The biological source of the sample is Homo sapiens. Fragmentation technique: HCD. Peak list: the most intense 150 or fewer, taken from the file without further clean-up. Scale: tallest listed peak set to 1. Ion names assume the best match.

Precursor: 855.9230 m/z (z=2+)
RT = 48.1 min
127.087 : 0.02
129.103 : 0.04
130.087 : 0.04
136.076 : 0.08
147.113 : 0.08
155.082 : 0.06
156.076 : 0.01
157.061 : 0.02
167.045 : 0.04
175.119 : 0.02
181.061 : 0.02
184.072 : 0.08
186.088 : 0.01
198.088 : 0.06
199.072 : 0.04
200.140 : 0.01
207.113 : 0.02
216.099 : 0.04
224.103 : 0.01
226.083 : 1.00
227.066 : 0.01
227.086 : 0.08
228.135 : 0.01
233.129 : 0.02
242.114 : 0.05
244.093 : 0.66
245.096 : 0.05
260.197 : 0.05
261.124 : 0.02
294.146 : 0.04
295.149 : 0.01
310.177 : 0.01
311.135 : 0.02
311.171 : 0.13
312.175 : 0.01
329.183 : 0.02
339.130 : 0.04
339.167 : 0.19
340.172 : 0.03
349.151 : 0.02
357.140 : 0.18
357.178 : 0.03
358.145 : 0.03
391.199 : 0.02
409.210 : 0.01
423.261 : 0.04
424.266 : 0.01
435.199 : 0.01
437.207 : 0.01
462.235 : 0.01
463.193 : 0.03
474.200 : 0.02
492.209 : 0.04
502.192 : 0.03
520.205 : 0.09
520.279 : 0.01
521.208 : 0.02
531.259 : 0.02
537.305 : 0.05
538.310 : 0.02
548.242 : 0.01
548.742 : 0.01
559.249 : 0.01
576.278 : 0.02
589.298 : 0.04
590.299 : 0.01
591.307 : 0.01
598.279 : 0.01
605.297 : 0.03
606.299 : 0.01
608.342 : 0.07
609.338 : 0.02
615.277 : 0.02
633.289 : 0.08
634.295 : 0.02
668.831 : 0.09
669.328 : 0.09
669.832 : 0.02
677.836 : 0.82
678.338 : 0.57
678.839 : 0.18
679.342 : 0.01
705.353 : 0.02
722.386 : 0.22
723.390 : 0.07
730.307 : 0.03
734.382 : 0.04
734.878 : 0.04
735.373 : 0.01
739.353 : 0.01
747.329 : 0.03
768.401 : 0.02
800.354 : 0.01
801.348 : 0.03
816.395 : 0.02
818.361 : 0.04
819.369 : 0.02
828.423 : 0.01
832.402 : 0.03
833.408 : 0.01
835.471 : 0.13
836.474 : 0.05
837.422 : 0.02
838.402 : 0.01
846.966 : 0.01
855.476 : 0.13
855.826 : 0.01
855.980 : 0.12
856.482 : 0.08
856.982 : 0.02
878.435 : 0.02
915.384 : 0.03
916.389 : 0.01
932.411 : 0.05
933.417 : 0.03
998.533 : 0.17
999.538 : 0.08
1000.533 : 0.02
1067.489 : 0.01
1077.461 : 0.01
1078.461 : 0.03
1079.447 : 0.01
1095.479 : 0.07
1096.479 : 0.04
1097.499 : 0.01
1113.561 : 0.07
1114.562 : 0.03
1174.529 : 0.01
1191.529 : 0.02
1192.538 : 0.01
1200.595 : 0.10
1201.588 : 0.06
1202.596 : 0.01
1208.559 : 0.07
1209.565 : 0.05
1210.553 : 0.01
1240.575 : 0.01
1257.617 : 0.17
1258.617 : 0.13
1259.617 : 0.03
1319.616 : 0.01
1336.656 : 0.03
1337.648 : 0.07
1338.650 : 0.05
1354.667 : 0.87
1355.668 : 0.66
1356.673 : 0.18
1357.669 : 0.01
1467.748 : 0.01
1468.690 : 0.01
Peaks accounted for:
* 147.113 = y_1
* 260.197 = y_2
* 423.261 = y_3
* 537.305 = y_4
* 608.342 = y_5
* 722.386 = y_6
* 835.471 = y_7
* 998.533 = y_8
* 1113.561 = y_9
* 1200.595 = y_10
* 1257.617 = y_11
* 1354.667 = y_12
* 677.836 = y_12(2+)
* 1467.748 = y_13
* 734.382 = y_13(2+)
* 244.093 = b_2
* 357.178 = b_3
* 598.279 = b_6
* 1174.529 = b_11
* 129.103 = y_1-18
* 130.087 = y_1-17
* 520.279 = y_4-17
* 705.353 = y_6-17
* 1336.656 = y_12-18
* 1337.648 = y_12-17
* 668.831 = y_12-18(2+)
* 226.083 = b_2-18
* 227.066 = b_2-17
* 339.167 = b_3-18
* 437.207 = b_4-17
* 216.099 = a_2
* 329.183 = a_3
* 127.087 = internal PG-28
* 155.082 = internal PG
* 186.088 = internal NA
* 200.140 = internal NI-28
* 224.103 = internal PGS-18
* 228.135 = internal NI
* 242.114 = internal PGS
* 349.151 = internal ANY
* 357.140 = internal PGSD
* 391.199 = internal YIN
* 462.235 = internal YINA
* 463.193 = internal NANY
* 520.205 = internal PGSDY
* 633.289 = internal PGSDYI
* 136.076 = Y immonium
* 227.086 = b_2-18 M+1
* 245.096 = b_2 M+1
* 340.172 = b_3-18 M+1
* 358.145 = internal PGSD M+1
* 424.266 = y_3 M+1
* 521.208 = internal PGSDY M+1
* 538.310 = y_4 M+1
* 634.295 = internal PGSDYI M+1
* 669.328 = y_12-18(2+) M+1
* 669.832 = y_12-18(2+) M+2
* 678.338 = y_12(2+) M+1
* 678.839 = y_12(2+) M+2
* 679.342 = y_12(2+) M+3
* 723.390 = y_6 M+1
* 734.878 = y_13(2+) M+1
* 735.373 = y_13(2+) M+2
* 836.474 = y_7 M+1
* 999.538 = y_8 M+1
* 1000.533 = y_8 M+2
* 1114.562 = y_9 M+1
* 1201.588 = y_10 M+1
* 1202.596 = y_10 M+2
* 1258.617 = y_11 M+1
* 1259.617 = y_11 M+2
* 1338.650 = y_12-17 M+1
* 1355.668 = y_12 M+1
* 1356.673 = y_12 M+2
* 1357.669 = y_12 M+3
Call: (ac)-SNIPGSDYINANYIK (confident)
Chemical formula: C76H115N19O26 | Calculated mass: 1709.8261 Da | Mass error: +3.1 ppm | Share of listed intensity explained: 80% | Organism: Homo sapiens | Measured neutral mass: 1709.831 Da | Residues whose order the peaks leave open: S1-N2